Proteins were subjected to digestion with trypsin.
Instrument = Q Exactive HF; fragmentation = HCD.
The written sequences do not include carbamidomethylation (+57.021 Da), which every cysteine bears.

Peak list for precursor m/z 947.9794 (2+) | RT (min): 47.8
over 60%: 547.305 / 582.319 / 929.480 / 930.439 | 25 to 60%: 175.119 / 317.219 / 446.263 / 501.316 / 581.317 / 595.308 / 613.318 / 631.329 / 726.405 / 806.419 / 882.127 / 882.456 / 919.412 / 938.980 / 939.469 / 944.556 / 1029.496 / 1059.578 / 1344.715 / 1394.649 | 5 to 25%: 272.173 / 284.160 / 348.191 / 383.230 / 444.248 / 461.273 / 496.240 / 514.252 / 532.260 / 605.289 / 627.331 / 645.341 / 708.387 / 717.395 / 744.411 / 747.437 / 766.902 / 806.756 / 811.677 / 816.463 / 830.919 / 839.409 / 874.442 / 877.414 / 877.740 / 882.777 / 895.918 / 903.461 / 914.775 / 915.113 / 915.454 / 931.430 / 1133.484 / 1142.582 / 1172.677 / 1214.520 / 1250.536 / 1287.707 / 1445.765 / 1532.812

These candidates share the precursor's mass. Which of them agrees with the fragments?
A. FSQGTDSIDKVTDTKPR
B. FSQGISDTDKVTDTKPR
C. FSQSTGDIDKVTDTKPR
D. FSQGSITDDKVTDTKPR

Pick C, FSQSTGDIDKVTDTKPR.

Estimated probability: 0.99
Ion assignments:
* 175.119 = y1
* 272.173 = y2
* 501.316 = y4
* 717.395 = y6
* 816.463 = y7
* 944.556 = y8
* 1059.578 = y9
* 1172.677 = y10
* 1287.707 = y11
* 1344.715 = y12
* 1445.765 = y13
* 1532.812 = y14
* 766.902 = y14(2+)
* 830.919 = y15(2+)
* 874.442 = y16(2+)
* 1394.649 = b13
* 938.980 = precursor-H2O(2+)
* 939.469 = precursor-NH3(2+)
* 444.248 = int DKVT